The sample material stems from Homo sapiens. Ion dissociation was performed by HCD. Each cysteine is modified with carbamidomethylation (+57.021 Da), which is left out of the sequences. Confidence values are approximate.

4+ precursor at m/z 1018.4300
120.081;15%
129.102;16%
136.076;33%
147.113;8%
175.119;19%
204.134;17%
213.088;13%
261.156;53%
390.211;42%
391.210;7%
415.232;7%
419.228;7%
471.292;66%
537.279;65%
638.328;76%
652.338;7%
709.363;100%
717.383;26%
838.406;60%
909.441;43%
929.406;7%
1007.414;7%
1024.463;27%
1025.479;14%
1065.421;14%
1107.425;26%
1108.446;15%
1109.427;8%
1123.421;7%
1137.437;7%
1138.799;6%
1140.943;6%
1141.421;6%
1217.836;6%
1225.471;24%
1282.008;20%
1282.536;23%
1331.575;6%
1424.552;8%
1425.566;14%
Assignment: [Carbamyl]-QKACGSGGRCAVLGLCCSPDGCHADPACDAEATFSQR picked at isotope +1, probability 0.60; none of these, probability 0.40
Precursor neutral mass: 4069.691 Da (M+1 peak)
Fragment assignments:
120.081;15% <F immonium>
129.102;16% <?>
136.076;33% <?>
147.113;8% <?>
175.119;19% <y1>
204.134;17% <?>
213.088;13% <int(PD)>
261.156;53% <?>
390.211;42% <y3>
391.210;7% <?>
415.232;7% <?>
419.228;7% <?>
471.292;66% <?>
537.279;65% <y4>
638.328;76% <y5>
652.338;7% <?>
709.363;100% <y6>
717.383;26% <?>
838.406;60% <y7>
909.441;43% <y8>
929.406;7% <?>
1007.414;7% <?>
1024.463;27% <y9>
1025.479;14% <?>
1065.421;14% <?>
1107.425;26% <?>
1108.446;15% <?>
1109.427;8% <?>
1123.421;7% <?>
1137.437;7% <?>
1138.799;6% <?>
1140.943;6% <?>
1141.421;6% <?>
1217.836;6% <?>
1225.471;24% <?>
1282.008;20% <?>
1282.536;23% <?>
1331.575;6% <?>
1424.552;8% <?>
1425.566;14% <?>